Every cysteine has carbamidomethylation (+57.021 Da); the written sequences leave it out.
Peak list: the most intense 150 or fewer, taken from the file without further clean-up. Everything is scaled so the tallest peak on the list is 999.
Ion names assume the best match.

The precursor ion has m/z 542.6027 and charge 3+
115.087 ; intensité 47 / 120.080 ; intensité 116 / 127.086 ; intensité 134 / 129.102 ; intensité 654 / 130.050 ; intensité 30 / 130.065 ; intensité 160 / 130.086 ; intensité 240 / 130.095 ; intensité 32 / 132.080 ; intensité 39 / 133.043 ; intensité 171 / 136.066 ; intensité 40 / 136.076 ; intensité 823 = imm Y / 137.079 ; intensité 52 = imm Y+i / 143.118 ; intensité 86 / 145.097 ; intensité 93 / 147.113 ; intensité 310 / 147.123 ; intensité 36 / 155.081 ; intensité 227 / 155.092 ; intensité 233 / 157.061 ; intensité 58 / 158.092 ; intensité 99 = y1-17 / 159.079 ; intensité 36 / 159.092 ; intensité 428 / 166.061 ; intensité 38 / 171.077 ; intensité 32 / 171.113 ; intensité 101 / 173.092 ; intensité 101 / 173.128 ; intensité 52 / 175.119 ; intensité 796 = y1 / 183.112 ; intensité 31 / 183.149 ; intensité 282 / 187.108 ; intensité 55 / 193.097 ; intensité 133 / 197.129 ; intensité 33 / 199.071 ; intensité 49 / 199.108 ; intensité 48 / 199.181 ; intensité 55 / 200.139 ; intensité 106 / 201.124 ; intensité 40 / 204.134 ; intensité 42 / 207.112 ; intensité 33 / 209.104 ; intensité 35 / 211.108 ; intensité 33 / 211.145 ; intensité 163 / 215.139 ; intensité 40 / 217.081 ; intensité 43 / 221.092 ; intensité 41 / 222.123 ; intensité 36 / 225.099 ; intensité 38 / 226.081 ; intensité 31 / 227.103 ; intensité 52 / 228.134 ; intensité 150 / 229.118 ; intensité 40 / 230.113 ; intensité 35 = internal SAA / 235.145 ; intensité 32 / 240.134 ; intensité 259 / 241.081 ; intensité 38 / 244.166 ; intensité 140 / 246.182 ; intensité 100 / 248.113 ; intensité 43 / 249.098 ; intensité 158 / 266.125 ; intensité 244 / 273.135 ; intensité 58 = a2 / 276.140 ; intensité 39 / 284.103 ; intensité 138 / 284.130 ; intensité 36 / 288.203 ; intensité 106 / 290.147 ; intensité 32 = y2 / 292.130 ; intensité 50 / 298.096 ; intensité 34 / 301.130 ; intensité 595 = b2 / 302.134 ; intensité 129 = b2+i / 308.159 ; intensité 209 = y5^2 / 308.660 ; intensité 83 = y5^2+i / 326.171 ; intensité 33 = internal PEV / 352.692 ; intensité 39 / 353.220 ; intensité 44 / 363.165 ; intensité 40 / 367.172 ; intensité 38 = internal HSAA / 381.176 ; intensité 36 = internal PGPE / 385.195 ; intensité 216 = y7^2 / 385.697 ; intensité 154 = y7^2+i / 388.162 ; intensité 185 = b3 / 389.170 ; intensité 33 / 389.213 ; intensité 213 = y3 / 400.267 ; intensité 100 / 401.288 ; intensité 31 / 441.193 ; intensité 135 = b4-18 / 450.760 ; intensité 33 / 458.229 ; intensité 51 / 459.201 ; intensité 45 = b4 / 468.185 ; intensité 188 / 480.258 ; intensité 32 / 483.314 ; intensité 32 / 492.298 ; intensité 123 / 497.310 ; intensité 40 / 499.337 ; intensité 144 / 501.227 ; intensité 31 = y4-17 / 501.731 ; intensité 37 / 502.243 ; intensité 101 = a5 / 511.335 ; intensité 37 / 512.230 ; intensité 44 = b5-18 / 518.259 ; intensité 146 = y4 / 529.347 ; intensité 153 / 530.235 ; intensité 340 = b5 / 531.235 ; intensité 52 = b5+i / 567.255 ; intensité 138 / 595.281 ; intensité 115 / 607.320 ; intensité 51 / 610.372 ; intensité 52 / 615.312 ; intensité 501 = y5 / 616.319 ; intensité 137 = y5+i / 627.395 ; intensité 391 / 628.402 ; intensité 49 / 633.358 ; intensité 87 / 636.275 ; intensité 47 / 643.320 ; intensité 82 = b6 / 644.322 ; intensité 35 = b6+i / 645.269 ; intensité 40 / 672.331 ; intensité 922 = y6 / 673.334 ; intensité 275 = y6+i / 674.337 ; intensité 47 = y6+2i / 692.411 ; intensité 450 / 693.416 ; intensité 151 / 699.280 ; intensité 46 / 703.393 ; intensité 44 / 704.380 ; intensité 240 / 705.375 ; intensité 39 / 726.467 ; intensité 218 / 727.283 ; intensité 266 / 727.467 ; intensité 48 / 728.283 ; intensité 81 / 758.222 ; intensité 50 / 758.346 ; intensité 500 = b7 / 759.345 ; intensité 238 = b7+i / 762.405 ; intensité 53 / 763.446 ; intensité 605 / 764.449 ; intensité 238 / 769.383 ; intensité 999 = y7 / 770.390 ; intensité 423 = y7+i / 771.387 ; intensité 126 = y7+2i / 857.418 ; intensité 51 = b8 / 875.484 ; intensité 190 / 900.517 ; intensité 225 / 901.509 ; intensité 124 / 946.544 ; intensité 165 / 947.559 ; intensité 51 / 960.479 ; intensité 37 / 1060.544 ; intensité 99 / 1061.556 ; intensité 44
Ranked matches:
- YHSAAIDVPGPEVDR - 99%
Molecular formula: C71H108N20O24; Explained intensity: 43%; Bonds covered: 13 of 14; Observed mass: 1624.786 Da

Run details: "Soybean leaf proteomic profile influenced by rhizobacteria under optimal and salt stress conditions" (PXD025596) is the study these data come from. The sample was prepared from Glycine max. Experimental condition: material: leaf; setting: growth chamber, vermiculite; time: 28 days after planting. Proteins were digested with trypsin. Mass spectrometer: Q Exactive HF.